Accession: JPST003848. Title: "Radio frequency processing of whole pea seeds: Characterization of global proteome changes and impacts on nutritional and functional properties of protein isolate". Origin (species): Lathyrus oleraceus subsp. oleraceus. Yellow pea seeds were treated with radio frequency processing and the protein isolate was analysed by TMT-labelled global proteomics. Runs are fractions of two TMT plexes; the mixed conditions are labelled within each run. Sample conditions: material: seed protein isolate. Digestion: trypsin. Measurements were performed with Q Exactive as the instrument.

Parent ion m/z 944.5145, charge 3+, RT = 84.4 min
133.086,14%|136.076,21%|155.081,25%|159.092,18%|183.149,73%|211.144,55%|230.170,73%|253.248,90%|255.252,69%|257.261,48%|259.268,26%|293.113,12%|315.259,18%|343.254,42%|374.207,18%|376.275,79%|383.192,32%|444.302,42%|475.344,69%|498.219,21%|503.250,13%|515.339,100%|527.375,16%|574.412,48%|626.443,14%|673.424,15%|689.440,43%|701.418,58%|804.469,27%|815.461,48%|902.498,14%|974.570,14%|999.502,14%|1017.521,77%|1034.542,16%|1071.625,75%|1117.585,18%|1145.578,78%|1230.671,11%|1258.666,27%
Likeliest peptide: (+229.16)-ITAWNSDQLPIYEPGLDDVVK(+229.16)
Estimated confidence: 99%
Other contenders: none
PTMs: a TMT 6/10/11-plex tag on the N-terminus and a TMT 6/10/11-plex tag on K21
Calculated mass: 2830.5159 Da
Cleavages seen: 16 of 20
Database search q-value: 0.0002
From protein: UDP-glucose 6-dehydrogenase (KIW84_036069, A0A9D4Y3M5)
Protein positions: 39-59
Organism: Pisum sativum
Neutral mass: 2830.522 Da
Residues whose order the peaks leave open: P10-E13, G15-L16
Ion assignments:
y1+ 376.275
y2+ 475.344
y3+ 574.412
y4+ 689.440
y5+ 804.469
y7+ 974.570
y8+ 1071.625
b1+ 343.254
b2+ 444.302
b3+ 515.339
b4+ 701.418
b5+ 815.461
b6+ 902.498
b7+ 1017.521
b8+ 1145.578
b9+ 1258.666
b7-H2O+ 999.502
a1+ 315.259
a4+ 673.424
a8+ 1117.585
a9+ 1230.671
int PG 155.081
int LP-CO 183.149
int LP 211.144
int YE 293.113
int PIY 374.207
int PGLD 383.192
int PGLDD 498.219
int PIYE 503.250
imm(Y) 136.076
imm(W) 159.092
whole tag 230.170